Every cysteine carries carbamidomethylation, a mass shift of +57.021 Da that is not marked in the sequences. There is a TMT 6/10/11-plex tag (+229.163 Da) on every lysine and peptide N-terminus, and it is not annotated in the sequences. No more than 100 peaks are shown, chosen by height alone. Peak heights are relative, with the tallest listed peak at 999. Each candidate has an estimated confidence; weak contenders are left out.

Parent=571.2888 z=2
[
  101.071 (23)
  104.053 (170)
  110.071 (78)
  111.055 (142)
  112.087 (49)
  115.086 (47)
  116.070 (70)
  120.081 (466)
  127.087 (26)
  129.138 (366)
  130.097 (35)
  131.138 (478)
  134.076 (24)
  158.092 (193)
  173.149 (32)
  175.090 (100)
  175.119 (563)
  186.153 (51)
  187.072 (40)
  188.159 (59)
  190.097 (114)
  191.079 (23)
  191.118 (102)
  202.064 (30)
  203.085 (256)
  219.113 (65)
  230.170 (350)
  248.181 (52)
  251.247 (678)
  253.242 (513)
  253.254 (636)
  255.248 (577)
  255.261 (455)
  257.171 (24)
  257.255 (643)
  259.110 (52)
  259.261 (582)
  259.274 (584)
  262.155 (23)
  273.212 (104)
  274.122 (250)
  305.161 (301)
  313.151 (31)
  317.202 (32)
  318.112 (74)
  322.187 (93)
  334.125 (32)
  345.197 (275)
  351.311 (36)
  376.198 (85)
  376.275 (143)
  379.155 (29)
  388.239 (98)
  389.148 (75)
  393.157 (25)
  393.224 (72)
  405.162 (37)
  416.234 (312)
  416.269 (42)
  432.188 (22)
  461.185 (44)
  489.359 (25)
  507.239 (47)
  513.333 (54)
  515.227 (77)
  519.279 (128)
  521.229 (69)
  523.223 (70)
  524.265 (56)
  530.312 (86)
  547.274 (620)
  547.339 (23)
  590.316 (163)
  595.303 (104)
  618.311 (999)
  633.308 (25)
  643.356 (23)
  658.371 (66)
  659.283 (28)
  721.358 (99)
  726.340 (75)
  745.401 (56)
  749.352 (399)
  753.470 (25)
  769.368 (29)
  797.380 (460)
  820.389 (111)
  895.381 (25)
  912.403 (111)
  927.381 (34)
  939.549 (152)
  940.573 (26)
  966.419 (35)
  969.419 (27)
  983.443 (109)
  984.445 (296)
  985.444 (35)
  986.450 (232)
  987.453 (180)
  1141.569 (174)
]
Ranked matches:
  DAMAMAFR - 99%
Mods: only the fixed ones
Precursor error: +0.7 ppm
Bonds covered: 7 of 7
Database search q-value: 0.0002
Observed mass: 1140.563 Da
Order not shown by the fragments: none
Annotated peaks: 104.053 (immonium M), 112.087 (immonium R-NH3), 120.081 (immonium F), 129.138 (tag reporter), 131.138 (tag reporter), 158.092 (y(1)-NH3), 175.119 (y(1)), 230.170 (tag ion), 274.122 (internal-AMA), 305.161 (y(2)-NH3), 317.202 (a(1)), 322.187 (y(2)), 334.125 (internal-MAM), 345.197 (b(1)), 376.198 (y(3)-NH3), 388.239 (a(2)), 393.224 (y(3)), 405.162 (internal-AMAM), 416.234 (b(2)), 507.239 (y(4)-NH3), 519.279 (a(3)), 524.265 (y(4)), 547.274 (b(3)), 590.316 (a(4)), 595.303 (y(5)), 618.311 (b(4)), 721.358 (a(5)), 726.340 (y(6)), 749.352 (b(5)), 797.380 (y(7)), 820.389 (b(6)), 1141.569 (precursor)

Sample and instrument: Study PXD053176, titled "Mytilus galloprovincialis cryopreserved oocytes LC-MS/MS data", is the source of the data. Sample origin: Mytilus galloprovincialis. Sample conditions: material: oocytes; multiplexed conditions: seawater control, DMSO 1.5 M, ethylene glycol 1.5 M, each cryoprotectant with flash freezing or monitored slow freezing; fraction: 5. The protease here was trypsin. Source instrument: LTQ Orbitrap Elite.